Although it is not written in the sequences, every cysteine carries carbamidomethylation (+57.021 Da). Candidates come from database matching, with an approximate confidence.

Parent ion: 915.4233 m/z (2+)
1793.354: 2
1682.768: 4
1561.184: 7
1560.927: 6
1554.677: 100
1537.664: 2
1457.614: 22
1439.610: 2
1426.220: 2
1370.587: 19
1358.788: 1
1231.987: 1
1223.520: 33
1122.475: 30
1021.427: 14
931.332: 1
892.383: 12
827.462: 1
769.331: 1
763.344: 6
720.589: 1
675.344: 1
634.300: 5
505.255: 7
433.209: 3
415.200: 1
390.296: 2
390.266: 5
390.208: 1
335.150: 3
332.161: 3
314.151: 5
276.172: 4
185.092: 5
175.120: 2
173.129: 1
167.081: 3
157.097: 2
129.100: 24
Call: FKPSFTTEEEEAVCR (confidence 99%)
Formula: C79H120N20O28S | Mass error: +1.0 ppm | Matched intensity: 82% | Bonds covered: 13 of 14 | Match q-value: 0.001 | From protein: DegT/DnrJ/EryC1/StrS aminotransferase family protein (spsC, A0A0B7GWZ4) | Location: 9-23 | Observed mass: 1828.832 Da | Termini: one end was not made by the enzyme | Order not fixed by the main ion series: A12-V13
Fragment annotation: {"1554.677": "y13", "1223.520": "y10", "1122.475": "y9", "1457.614": "y12", "1370.587": "y11", "1021.427": "y8", "892.383": "y7", "505.255": "y4", "763.344": "y6", "185.092": "internal PS", "314.151": "internal PSF-H2O", "634.300": "y5", "1682.768": "y14", "276.172": "b2", "335.150": "y2", "332.161": "internal PSF", "433.209": "internal PSFT", "167.081": "internal PS-H2O", "157.097": "internal PS-CO", "175.120": "y1", "1439.610": "y12-H2O", "769.331": "y13-NH3^2+"}

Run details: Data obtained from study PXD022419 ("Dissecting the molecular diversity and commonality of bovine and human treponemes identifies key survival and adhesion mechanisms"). Sample details: organism: Treponema phagedenis; material: cell pellet. The digest was prepared with trypsin. Spectra were acquired on Q Exactive.